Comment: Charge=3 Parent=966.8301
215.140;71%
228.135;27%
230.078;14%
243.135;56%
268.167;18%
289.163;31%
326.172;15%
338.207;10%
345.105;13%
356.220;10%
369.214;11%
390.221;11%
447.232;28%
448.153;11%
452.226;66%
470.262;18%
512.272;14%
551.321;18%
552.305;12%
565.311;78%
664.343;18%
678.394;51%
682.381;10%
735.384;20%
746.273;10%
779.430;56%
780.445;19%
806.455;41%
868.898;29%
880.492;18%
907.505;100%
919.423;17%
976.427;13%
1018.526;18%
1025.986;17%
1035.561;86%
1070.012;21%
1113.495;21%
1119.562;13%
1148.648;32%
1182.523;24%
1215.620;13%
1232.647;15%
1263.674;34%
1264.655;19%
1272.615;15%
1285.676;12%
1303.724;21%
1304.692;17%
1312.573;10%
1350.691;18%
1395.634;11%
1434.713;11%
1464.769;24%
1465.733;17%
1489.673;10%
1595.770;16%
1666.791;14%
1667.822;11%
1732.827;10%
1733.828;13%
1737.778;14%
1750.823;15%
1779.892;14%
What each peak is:
- y7+, 907.505
- y8+, 1035.561
- y4+, 565.311
- a2+, 215.140
- y3+, 452.226
- b2+, 243.135
- y5+, 678.394
- y6+, 806.455
- y10+, 1263.674
- y9+, 1148.648
- y2+, 289.163
- int LN, 228.135
- y12+, 1464.769
- b12+, 1303.724
- b4+, 470.262
- y8-NH3+, 1018.526
- y11+, 1350.691
- b5-H2O+, 551.321
- y13+, 1595.770
- b11+, 1232.647
- b16+, 1750.823
- y15+, 1779.892
- b16-NH3+, 1733.828
- b11-NH3+, 1215.620
- b10+, 1119.562
- b5-NH3+, 552.305
- b12-H2O+, 1285.676
- int MNSD, 448.153
- b16-H2O+, 1732.827
- b3+, 356.220
- b3-H2O+, 338.207
Candidates:
- ELLNVANVHELAMNSDIQTQILYNR [99%]
Calculated mass: 2897.4705 Da | Error: -0.7 ppm | Explained intensity: 63% | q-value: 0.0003 | Stretches of unproven order: E1-L2, V5-E10, N24-R25

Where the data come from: Organism: Plasmodium falciparum 3D7. Sample conditions: strain: 3D7. The proteins had been digested by trypsin. Fragmentation by HCD; spectra measured on Q Exactive HF-X.